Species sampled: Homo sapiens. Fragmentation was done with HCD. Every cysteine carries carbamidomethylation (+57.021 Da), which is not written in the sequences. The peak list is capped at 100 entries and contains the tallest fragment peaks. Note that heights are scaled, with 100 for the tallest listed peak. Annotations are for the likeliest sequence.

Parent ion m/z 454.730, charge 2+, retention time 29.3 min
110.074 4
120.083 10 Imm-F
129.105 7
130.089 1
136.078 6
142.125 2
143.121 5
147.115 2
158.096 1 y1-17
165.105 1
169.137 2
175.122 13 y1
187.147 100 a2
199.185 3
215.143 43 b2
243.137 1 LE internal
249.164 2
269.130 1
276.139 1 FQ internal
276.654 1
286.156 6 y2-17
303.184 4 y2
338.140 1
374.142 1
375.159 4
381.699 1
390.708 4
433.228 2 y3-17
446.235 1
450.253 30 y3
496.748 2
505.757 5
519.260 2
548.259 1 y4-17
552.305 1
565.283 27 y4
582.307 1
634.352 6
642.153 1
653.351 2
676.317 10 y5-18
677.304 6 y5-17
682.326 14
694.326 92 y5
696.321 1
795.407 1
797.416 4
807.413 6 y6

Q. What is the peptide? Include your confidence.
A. TLEDFQR
Est. probability: 99%

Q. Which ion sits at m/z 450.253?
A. That's y3 at m/z 450.253, in other words the last 3 residues (FQR), charge 1+.